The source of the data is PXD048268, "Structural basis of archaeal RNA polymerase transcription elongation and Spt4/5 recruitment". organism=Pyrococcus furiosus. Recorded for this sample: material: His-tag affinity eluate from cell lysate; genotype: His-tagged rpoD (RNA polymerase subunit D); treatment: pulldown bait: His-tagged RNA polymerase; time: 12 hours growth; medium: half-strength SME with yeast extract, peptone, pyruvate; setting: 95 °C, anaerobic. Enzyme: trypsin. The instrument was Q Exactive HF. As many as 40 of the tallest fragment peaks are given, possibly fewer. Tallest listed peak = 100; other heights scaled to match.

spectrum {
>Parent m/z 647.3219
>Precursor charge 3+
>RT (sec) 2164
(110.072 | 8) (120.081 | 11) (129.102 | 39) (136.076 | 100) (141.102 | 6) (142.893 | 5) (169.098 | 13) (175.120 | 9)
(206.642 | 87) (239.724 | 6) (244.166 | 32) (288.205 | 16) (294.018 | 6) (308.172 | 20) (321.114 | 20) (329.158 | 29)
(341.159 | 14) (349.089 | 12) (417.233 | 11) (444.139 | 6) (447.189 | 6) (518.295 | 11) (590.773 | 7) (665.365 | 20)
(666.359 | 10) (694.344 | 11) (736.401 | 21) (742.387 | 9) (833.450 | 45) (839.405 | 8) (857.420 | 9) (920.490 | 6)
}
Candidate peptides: {"VAHLGDTYYSPAFTELR": "secure"}
Modified residues: none
Formula: C89H130N22O27
Bond coverage: 9 of 16
Neutral mass: 1938.944 Da
Order taken from the database: V1-H3, L4-Y8, T14-E15
Peak assignments: 136.076 (Imm-Y), 833.450 (y7), 736.401 (y6), 308.172 (b3), 665.365 (y5), 288.205 (y2), 169.098 (PA internal), 518.295 (y4), 417.233 (y7++), 120.081 (Imm-F), 857.420 (b8), 175.120 (y1), 839.405 (b8-H2O), 110.072 (Imm-H), 141.102 (PA-CO internal), 920.490 (y8)